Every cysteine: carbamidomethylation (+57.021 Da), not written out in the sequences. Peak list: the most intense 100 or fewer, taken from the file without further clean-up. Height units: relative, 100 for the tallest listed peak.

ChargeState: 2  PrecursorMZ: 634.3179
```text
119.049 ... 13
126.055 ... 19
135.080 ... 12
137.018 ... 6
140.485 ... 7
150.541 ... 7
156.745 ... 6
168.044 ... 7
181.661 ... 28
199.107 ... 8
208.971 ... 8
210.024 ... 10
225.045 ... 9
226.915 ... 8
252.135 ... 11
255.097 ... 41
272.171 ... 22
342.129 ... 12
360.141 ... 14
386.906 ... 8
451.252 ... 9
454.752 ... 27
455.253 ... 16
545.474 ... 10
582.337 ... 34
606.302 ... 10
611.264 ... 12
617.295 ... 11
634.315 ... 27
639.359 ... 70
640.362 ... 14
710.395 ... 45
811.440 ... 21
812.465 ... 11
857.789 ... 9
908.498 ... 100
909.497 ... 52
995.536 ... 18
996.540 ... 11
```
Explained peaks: y2 +PR 272.171; y6 582.337; y7 +G 639.359; y8 +A 710.395; y9 +T 811.440; y10 +P 908.498; y10++ 454.752; y11 +S 995.536; b3 +(+42.01)-TES 360.141; b2-H2O 255.097; b3-H2O 342.129; b6-H2O 611.264; precursor++ 634.315; int PT 199.107; y10++ 13C 455.253; y7 13C 640.362; y10 13C 909.497; y11 13C 996.540
Assignment: (+42.01)-TESPTAGPGGVPR (prob. 0.99)
Modified residues: acetylation on the N-terminus
Molecular formula: C53H86N16O20
Calculated monoisotopic mass: 1266.6204 Da
Precursor error: +0.6 ppm
Share of listed intensity explained: 71%
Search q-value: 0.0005
Protein: Leucine--tRNA ligase (leuS, P9WFV1)
Position in protein: 2-14
Organism: Mycobacterium tuberculosis
Measured neutral mass: 1266.621 Da
Stretches of unproven order: T1-E2, P8-V11, P12-R13

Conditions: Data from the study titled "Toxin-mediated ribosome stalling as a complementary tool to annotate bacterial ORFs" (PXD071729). Species sampled: Mycobacterium tuberculosis H37Rv. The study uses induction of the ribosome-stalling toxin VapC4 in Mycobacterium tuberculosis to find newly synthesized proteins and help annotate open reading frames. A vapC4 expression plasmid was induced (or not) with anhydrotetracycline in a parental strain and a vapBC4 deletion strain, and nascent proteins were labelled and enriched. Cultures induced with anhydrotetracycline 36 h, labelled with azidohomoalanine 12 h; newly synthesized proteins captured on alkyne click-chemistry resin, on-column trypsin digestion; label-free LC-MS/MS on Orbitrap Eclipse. Digest: trypsin. Source instrument: Orbitrap Eclipse.